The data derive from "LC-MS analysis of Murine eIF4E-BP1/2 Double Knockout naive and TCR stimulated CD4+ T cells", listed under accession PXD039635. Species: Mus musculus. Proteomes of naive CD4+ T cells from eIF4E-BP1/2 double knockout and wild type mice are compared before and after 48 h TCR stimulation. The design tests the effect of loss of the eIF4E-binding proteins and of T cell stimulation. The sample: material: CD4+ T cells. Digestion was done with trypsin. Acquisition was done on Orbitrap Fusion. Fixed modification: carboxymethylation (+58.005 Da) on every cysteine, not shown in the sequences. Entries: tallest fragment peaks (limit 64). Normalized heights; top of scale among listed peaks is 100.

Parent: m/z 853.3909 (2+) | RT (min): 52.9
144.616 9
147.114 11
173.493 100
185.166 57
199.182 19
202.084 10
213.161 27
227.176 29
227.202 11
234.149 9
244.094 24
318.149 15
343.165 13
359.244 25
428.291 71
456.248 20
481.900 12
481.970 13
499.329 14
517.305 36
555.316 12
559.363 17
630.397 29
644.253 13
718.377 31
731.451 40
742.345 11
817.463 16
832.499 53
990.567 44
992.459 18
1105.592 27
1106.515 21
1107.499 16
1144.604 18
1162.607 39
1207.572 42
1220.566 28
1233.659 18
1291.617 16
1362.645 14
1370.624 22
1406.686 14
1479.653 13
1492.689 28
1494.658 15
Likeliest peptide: STFYTCQVSNPVSSK
Certainty: confident
Runners-up: none close
Molecular formula: C73H112N18O27S
Calculated mass: 1704.7665 Da
Error: +0.4 ppm
Explained intensity: 18%
Bonds covered: 8 of 14
From protein: CD48 antigen (Cd48, P18181)
Measured neutral mass: 1704.767 Da
Order not shown by the fragments: S1-F3, C6-Q7, S9-N10, P11-S13
Ion assignments: 1207.572 [y11], 517.305 [y5], 718.377 [y7], 1370.624 [y12], 1106.515 [y10], 817.463 [y8], 318.149 [b3-H2O], 147.114 [y1], 234.149 [y2]